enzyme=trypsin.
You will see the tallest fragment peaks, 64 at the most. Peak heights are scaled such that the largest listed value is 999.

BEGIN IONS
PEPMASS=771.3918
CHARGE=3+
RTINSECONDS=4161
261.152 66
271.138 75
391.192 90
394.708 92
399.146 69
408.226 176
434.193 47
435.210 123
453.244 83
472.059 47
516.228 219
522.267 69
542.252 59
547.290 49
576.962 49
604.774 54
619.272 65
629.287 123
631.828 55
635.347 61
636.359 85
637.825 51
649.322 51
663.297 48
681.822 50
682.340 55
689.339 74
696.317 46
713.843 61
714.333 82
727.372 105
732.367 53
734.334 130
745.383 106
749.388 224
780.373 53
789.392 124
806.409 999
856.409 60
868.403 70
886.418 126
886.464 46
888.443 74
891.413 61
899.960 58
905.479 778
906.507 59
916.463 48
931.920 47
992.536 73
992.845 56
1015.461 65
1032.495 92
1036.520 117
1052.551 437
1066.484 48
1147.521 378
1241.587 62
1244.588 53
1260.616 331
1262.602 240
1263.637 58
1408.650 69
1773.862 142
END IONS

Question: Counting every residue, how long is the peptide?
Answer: It contains 21 residues.

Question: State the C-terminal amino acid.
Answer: It is lysine (K).

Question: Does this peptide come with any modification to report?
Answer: No modifications to list.

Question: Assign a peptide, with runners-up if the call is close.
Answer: VEGTEPTTAFNLFVGNLNFNK
Confidence in the match: 99%

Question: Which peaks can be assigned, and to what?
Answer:
806.409  y7
905.479  y8
1052.551  y9
1147.521  b11
1260.616  b12
749.388  y6
516.228  b5
408.226  y3
1773.862  b17-NH3
886.418  b9
789.392  y7-NH3
391.192  y3-NH3
453.244  y8^2
714.333  b7
271.138  internal VGN
888.443  y8-NH3
868.403  b9-H2O
522.267  y4
261.152  y2
1015.461  b10-H2O
635.347  y5
631.828  y11-NH3^2
732.367  y6-NH3
696.317  b7-H2O

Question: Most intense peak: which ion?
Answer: m/z 806.409: y7, the last 7 residues (GNLNFNK), charge 1+.

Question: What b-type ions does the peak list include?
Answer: b5, b7, b9, b11 and b12.